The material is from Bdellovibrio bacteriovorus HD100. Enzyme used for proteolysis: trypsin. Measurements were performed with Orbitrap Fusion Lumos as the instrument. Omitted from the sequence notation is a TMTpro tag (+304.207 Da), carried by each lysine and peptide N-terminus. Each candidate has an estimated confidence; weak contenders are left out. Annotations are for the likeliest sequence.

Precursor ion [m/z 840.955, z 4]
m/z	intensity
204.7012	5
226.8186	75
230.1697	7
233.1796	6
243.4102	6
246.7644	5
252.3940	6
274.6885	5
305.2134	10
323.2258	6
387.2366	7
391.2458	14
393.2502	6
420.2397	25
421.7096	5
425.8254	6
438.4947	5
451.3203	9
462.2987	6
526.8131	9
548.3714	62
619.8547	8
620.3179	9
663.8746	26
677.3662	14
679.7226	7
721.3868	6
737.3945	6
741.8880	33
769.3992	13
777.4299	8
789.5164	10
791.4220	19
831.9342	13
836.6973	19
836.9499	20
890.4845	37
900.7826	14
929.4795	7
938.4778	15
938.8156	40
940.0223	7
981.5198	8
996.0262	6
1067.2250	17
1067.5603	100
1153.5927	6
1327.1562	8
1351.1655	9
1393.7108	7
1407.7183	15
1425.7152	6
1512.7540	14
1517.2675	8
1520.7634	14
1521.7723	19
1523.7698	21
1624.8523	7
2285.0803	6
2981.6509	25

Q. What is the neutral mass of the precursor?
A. Taking the proton mass 1.00728 off the m/z and then multiplying by 4 gives 3359.791 Da.

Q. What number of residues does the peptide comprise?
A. 21 amino acid residues.

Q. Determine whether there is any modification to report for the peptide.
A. No modification to report.

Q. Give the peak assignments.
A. y2++ at 274.6885; whole tag at 305.2134; b1 at 420.2397; y1 at 451.3203; b4++ at 526.8131; y2 at 548.3714; b5++ at 619.8547; b3 at 620.3179; y9++ at 663.8746; b6++ at 677.3662; y10++ at 721.3868; b7++ at 741.8880; b14+++ at 769.3992; y5 at 789.5164; b8++ at 791.4220; p-NH3++++ at 836.6973; p-NH3++++ isotope at 836.9499; y13++ at 890.4845; b18+++ at 900.7826; b19+++ at 938.4778; b19+++ isotope at 938.8156; y14++ at 940.0223; y15-NH3++ at 996.0262; b14++ at 1153.5927

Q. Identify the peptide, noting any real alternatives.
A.
* DAEKWDEVPQIDRDHEGALPK (confidence 99%)

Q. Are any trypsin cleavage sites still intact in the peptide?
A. 2; cleavage was missed after K4 and R13.

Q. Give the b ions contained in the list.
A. b1, b3, b4, b5, b6, b7, b8, b14, b18 and b19.